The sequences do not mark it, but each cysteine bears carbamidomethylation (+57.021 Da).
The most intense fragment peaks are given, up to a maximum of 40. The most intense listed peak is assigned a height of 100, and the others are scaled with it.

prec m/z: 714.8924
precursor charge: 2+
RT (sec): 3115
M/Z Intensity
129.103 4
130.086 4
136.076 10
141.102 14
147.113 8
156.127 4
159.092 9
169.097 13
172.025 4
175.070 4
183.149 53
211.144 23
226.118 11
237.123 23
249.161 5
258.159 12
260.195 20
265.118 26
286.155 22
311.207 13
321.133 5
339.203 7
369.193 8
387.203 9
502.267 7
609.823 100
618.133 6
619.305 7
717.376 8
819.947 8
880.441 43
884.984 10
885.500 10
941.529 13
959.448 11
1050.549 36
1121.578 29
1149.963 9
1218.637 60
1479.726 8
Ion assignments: 147.113 -> y1 +K | 260.195 -> y2 +L | 717.376 -> y6 | 880.441 -> y7 +Y | 1050.549 -> y9 +GI | 1121.578 -> y10 +A | 1218.637 -> y11 +P | 609.823 -> y11 2+ | 211.144 -> b2 +PL | 129.103 -> y1-H2O | 130.086 -> y1-NH3 | 183.149 -> a2 | 141.102 -> int(PA-CO) | 169.097 -> int(PA) | 226.118 -> int(PAG) | 339.203 -> int(LPAG) | 502.267 -> int(PAGIY) | 136.076 -> Imm-Y
Ranking:
1) PLPAGIYNLDDLK | near certain
Elemental formula: C66H105N15O20
Calculated mass: 1427.7660 Da
Precursor error: +2.9 ppm
Matched intensity: 66%
Bonds covered: 7 of 12
Source protein: General transcription and DNA repair factor IIH helicase subunit XPD (ERCC2, P18074)
Measured neutral mass: 1427.770 Da
Order not fixed by the main ion series: P1-L2, G5-I6, N8-D11

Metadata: The material is from Homo sapiens. Fragmentation: HCD.